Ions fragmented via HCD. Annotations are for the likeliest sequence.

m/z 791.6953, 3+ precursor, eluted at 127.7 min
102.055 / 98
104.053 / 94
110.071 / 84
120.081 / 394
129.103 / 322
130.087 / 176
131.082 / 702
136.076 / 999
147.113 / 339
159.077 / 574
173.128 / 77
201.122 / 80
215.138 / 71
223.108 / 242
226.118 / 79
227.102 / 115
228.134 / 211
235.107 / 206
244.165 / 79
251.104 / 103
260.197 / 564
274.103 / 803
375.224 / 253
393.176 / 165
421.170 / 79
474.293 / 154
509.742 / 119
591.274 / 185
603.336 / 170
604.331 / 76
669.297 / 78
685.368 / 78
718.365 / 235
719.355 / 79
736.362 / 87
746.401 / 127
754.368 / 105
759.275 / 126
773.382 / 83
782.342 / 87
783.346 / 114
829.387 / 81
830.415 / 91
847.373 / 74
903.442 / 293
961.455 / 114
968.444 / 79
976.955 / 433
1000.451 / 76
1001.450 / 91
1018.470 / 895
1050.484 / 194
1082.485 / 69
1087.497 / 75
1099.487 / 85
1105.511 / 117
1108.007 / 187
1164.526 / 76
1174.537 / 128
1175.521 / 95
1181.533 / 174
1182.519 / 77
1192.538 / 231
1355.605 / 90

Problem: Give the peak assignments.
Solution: Y immonium (136.076), b_10 (1018.470), b_3 (274.103), a_2 (131.082), b_2 (159.077), y_2 (260.197), y_18^2 (976.955), F immonium (120.081), y_1 (147.113), y_1-H2O (129.103), y_8 (903.442), y_3 (375.224), internal SY-CO (223.108), y_6 (718.365), b_12 (1192.538), y_19^2 (1050.484), y_20^2 (1108.007), y_10^2 (591.274), y_1-NH3 (130.087), y_10 (1181.533), y_5 (603.336), a_4 (393.176), y_4 (474.293), b_12-H2O (1174.537), b_10^2 (509.742), b_11 (1105.511), b_9 (961.455), internal SY (251.104), E immonium (102.055), b_12-NH3 (1175.521), M immonium (104.053), b_8 (830.415), b_10-NH3 (1001.450), b_13 (1355.605), y_20-NH3^2 (1099.487), y_7-NH3 (829.387), y_18-NH3^2 (968.444), b_4 (421.170), b_13-H2O^2 (669.297), b_11-H2O (1087.497)

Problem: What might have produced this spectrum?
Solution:
- SADFPRVGMGSSYN(+0.98)GQDEVDIK | 0.99

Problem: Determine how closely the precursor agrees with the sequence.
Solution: By calculation the m/z is 791.6936, which means an error of +2.1 ppm.

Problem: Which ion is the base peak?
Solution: It is Y immonium at m/z 136.076: the immonium ion of tyrosine.

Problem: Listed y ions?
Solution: y1, y2, y3, y4, y5, y6, y8, y10, y18, y19 and y20.

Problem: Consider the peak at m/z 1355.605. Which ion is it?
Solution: That peak, m/z 1355.605, is b_13: the first 13 residues (SADFPRVGMGSSY), charge 1+.